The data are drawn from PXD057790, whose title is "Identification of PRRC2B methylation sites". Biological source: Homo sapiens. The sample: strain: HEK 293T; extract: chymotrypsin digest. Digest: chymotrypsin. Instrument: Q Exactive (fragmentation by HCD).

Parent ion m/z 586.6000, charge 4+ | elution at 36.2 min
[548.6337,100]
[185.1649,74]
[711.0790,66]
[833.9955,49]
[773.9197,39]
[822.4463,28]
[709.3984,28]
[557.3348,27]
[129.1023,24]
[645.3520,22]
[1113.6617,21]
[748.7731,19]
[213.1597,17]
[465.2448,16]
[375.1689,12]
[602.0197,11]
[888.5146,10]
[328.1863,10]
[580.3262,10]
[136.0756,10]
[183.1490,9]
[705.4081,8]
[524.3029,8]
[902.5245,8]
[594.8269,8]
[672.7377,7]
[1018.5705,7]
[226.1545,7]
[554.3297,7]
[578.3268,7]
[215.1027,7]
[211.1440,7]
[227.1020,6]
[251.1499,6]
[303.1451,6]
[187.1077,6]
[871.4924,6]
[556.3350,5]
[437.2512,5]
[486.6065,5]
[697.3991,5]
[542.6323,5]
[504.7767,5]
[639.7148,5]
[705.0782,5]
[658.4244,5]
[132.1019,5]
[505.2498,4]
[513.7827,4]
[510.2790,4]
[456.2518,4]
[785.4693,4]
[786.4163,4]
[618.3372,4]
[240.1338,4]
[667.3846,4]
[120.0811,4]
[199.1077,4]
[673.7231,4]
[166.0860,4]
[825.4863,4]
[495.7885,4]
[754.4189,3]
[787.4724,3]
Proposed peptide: VIDVLHPGKATVPKTEIREKL
Probability correct: 99%
Other contenders: none in contention
Mods: none
Precursor mass error: +1.0 ppm
Intensity explained: 49%
Bond coverage: 12 of 20
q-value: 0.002
From protein: Small ribosomal subunit protein eS24 (RPS24, P62847)
Residues: 24-44
Measured neutral mass: 2342.371 Da
Assignments:
m/z 132.10: y1
m/z 185.16: a2
m/z 187.11: internal DV-CO
m/z 213.16: b2
m/z 215.10: internal DV
m/z 226.15: internal PK
m/z 251.15: internal LH
m/z 328.19: b3
m/z 465.24: internal DVLH
m/z 554.33: internal PGKATV
m/z 556.34: y15+++
m/z 557.33: y9++
m/z 602.02: y16+++
m/z 639.71: y17+++
m/z 658.42: y5
m/z 672.74: y18+++
m/z 711.08: y19+++
m/z 748.77: y20+++
m/z 785.47: y14++
m/z 787.47: y6
m/z 825.49: y15-NH3++
m/z 834.00: y15++
m/z 871.49: y7-NH3
m/z 888.51: y7
m/z 902.52: y16++
m/z 1113.66: y9